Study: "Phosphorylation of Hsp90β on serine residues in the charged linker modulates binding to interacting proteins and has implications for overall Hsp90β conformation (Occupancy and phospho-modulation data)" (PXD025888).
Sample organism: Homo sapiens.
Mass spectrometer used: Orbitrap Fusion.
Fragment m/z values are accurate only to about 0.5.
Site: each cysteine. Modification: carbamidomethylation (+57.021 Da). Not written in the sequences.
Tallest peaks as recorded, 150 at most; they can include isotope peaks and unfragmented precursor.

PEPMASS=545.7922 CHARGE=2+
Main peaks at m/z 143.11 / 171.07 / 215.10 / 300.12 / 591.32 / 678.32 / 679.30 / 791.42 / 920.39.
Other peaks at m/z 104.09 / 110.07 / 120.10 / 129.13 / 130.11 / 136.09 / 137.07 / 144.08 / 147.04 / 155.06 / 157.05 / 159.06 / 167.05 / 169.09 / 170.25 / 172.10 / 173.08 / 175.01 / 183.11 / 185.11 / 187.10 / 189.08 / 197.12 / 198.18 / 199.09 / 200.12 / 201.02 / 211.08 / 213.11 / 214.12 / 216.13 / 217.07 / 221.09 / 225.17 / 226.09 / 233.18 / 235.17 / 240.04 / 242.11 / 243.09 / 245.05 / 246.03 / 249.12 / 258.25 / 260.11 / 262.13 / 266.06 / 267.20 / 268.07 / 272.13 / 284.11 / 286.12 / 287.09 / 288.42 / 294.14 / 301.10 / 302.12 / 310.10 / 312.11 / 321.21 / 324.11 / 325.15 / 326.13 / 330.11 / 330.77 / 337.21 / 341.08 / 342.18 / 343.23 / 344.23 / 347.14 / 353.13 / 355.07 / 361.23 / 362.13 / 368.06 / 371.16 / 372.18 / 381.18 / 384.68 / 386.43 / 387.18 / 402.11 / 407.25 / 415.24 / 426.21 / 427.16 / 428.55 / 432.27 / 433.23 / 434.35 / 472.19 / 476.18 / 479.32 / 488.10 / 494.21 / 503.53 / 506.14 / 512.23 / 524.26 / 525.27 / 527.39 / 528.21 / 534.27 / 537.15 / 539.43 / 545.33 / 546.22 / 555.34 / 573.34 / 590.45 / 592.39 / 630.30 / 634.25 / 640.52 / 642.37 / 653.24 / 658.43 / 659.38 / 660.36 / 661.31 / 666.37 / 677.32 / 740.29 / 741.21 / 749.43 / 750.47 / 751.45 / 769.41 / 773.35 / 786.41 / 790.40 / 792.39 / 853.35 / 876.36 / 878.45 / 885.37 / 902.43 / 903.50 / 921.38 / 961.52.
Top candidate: GLEISGTFTR[+10.0083]
Posterior probability: 99%
Calculated monoisotopic mass: 1089.5694 Da
Explained intensity: 50%
Cleavages seen: 8 of 9
From protein: AP-1 complex subunit beta-1 (AP1B1, Q10567)
Protein positions: 731-740
Protein's organism: Homo sapiens
Stretches of unproven order: G1-L2
Ions assigned:
m/z 185.11: y1
m/z 286.12: y2
m/z 433.23: y3
m/z 534.27: y4
m/z 591.32: y5
m/z 678.32: y6
m/z 791.42: y7
m/z 920.39: y8
m/z 171.07: b2
m/z 300.12: b3
m/z 658.43: b7
m/z 268.07: y2-H2O
m/z 660.36: y6-H2O
m/z 773.35: y7-H2O
m/z 902.43: y8-H2O
m/z 143.11: a2
m/z 272.13: a3
m/z 120.10: immonium F
m/z 434.35: y3 isotope
m/z 592.39: y5 isotope
m/z 659.38: b7 isotope
m/z 679.30: y6 isotope
m/z 792.39: y7 isotope
m/z 921.38: y8 isotope